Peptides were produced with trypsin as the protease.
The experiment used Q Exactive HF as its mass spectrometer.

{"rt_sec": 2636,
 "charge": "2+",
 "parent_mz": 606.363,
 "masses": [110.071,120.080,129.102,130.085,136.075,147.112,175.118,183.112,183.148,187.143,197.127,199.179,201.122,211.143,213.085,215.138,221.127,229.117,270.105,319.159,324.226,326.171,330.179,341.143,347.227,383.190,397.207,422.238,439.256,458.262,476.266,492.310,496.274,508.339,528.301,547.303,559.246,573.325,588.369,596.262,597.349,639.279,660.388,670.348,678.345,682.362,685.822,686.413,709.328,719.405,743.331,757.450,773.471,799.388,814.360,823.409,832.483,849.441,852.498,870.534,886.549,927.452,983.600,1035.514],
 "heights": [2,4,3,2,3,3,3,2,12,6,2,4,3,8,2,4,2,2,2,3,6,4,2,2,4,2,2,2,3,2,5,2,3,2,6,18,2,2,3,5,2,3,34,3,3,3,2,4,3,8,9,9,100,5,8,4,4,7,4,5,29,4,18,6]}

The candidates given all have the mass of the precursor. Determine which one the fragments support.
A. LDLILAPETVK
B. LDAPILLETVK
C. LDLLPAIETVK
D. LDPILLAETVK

D fits best. Matches among the b and y ions: 9 for A, 7 for B, 9 for C and 12 for D.

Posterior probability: 0.99
Fragment annotation:
m/z 147.11: y1
m/z 347.23: y3
m/z 476.27: y4
m/z 547.30: y5
m/z 660.39: y6
m/z 773.47: y7
m/z 886.55: y8
m/z 983.60: y9
m/z 492.31: y9²⁺
m/z 229.12: b2
m/z 326.17: b3
m/z 439.26: b4
m/z 129.10: y1-H2O
m/z 130.09: y1-NH3
m/z 458.26: y4-H2O
m/z 201.12: a2
m/z 597.35: p-H2O²⁺
m/z 183.15: int. PI-CO
m/z 211.14: int. PI
m/z 213.09: int. DP
m/z 324.23: int. PIL